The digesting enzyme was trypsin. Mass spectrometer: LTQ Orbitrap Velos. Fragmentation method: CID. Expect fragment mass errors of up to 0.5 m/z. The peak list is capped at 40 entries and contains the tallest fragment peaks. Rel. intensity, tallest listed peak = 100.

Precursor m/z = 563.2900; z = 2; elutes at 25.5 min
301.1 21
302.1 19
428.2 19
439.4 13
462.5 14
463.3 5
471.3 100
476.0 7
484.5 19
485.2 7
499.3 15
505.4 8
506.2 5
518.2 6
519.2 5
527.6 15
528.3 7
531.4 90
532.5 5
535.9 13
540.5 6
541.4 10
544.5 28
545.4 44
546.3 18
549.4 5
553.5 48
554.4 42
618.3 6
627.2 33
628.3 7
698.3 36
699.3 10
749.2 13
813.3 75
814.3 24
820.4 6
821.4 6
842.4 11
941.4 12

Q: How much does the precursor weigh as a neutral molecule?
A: 1124.565 Da [(m/z − 1.00728) × 2].

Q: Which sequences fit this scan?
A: ALKDAGFM(ox)TR
Certainty: 99%

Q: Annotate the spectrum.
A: 627.2 y5+ | 698.3 y6+ | 813.3 y7+ | 941.4 y8+ | 471.3 y8++ | 428.2 b4+ | 499.3 b5+ | 628.3 y5+ isotope | 699.3 y6+ isotope | 814.3 y7+ isotope

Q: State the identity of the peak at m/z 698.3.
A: mz=698.3; ion=y6+; description=the last 6 residues (AGFMTR), charge 1+

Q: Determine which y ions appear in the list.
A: y5, y6, y7 and y8.

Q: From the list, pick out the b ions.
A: b4 and b5.